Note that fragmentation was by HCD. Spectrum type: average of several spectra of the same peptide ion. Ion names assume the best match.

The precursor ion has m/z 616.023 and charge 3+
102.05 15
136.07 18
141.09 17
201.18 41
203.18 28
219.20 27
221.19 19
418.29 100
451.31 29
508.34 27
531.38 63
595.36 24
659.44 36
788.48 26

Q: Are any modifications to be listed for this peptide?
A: Yes. On the peptide: an iTRAQ 8-plex tag on the N-terminus and an iTRAQ 8-plex tag on K12.

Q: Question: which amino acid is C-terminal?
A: Lysine, symbol K.

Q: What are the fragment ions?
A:
451.31,y1+
508.34,y2+
595.36,y3+
418.29,b1+
531.38,b2+
659.44,b3+
788.48,b4+
102.05,Imm-E

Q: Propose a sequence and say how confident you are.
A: [iTRAQ8plex]-LIQEASSAFSGK[iTRAQ8plex] (confident, 99%)

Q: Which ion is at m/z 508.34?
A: m/z 508.34 = y2+; the last 2 residues (GK), charge 1+.